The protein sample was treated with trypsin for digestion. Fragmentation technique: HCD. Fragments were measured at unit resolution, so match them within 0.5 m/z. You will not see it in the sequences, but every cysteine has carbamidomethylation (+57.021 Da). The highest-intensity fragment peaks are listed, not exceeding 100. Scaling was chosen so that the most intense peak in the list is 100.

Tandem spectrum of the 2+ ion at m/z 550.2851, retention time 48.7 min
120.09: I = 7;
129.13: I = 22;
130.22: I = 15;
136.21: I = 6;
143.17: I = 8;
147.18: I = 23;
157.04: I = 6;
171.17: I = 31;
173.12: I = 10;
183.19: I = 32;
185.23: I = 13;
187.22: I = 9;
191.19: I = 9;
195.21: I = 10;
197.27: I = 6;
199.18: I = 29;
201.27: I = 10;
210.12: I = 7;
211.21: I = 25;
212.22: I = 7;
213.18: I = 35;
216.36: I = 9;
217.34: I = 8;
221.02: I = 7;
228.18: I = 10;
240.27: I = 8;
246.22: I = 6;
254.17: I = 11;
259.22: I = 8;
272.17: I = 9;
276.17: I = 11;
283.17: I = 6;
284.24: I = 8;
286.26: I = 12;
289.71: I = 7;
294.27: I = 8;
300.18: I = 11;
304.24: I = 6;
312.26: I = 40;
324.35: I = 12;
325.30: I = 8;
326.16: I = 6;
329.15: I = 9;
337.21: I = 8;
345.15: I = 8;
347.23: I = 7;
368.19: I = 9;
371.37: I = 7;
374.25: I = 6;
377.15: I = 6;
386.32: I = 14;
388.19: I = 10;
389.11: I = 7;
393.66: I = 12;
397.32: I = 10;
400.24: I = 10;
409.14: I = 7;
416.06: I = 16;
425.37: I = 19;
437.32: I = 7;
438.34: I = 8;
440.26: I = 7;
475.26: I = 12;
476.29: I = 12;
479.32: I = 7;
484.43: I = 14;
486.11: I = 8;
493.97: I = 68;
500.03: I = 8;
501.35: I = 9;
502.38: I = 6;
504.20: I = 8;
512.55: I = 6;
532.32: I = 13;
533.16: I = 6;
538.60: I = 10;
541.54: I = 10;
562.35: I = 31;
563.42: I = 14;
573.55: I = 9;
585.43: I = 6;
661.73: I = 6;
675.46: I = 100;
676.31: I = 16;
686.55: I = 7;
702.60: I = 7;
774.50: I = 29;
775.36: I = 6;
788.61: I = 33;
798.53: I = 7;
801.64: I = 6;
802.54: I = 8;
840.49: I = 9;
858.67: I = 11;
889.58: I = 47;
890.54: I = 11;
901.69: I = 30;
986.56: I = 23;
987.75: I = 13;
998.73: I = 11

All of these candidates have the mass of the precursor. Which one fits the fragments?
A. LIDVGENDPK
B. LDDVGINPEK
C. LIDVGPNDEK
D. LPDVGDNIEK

D fits best. Matching the b and y ions to the spectrum gives 4 for A, 7 for B, 5 for C and 12 for D.

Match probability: 99%
Interpreted peaks: y1+ at 147.18, a2+ at 183.19, b2+ at 211.21, y2-NH3+ at 259.22, y2+ at 276.17, y3-H2O+ at 371.37, a4+ at 397.32, b4+ at 425.37, y9++ at 493.97, prec-H2O++ at 541.54, y6+ at 675.46, y6+ iso1 at 676.31, y7+ at 774.50, y7+ iso1 at 775.36, y8+ at 889.58, y8+ iso1 at 890.54, y9+ at 986.56, y9+ iso1 at 987.75